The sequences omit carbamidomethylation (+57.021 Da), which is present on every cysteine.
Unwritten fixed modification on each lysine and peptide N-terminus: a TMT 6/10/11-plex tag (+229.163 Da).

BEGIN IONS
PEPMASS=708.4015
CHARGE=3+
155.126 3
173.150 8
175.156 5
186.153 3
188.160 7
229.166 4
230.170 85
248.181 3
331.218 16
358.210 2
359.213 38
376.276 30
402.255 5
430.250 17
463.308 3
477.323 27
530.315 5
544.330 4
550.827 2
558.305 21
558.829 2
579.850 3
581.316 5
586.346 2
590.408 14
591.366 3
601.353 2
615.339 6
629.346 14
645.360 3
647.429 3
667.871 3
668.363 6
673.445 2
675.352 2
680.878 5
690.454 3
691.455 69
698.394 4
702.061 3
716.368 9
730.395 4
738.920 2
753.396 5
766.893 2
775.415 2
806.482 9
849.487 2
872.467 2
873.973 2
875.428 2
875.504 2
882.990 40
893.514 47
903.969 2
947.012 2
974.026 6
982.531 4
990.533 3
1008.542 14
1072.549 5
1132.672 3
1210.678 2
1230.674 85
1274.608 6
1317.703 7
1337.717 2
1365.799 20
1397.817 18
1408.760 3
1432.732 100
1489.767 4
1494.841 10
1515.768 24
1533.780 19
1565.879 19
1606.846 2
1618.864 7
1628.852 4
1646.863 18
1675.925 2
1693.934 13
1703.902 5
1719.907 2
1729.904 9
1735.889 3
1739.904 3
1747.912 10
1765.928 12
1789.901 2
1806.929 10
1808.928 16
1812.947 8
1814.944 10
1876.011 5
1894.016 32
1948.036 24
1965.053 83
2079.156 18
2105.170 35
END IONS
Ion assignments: {"376.276": "y1 +K", "477.323": "y2 +T", "590.408": "y3 +L", "691.455": "y4 +T", "806.482": "y5 +D", "893.514": "y6 +S", "1008.542": "y7 +D", "1365.799": "y8 +K", "1494.841": "y9 +E", "1565.879": "y10 +A", "1693.934": "y11 +Q", "882.990": "y12++ +A", "359.213": "b1 +E", "430.250": "b2 +A", "558.305": "b3 +Q", "629.346": "b4 +A", "1230.674": "b7 +EKD", "1317.703": "b8 +S", "1432.732": "b9 +D", "1533.780": "b10 +T", "1646.863": "b11 +L", "1747.912": "b12 +T", "673.445": "y4-H2O", "875.504": "y6-H2O", "990.533": "y7-H2O", "738.920": "y9-H2O++", "1675.925": "y11-H2O", "1515.768": "b10-H2O", "1628.852": "b11-H2O", "1729.904": "b12-H2O", "331.218": "a1", "402.255": "a2", "530.315": "a3", "601.353": "a4", "1618.864": "a11", "1719.907": "a12", "675.352": "internal-KDSD", "230.170": "tag ion"}
Assignment: EAQAEKDSDTLTK
Confidence: high, 99%
Close rivals: nothing close
Modified residues: only the fixed ones
Molecular formula: C82[13C]12H158N19[15N]3O32
Monoisotopic mass: 2122.1726 Da
Precursor mass error: +4.7 ppm
Matched intensity: 64%
Neutral mass: 2122.183 Da
Order not shown by the fragments: none

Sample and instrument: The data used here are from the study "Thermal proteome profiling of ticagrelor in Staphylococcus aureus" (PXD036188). Taxonomy: Staphylococcus aureus. Digest: trypsin. Mass spectrometer: Q Exactive.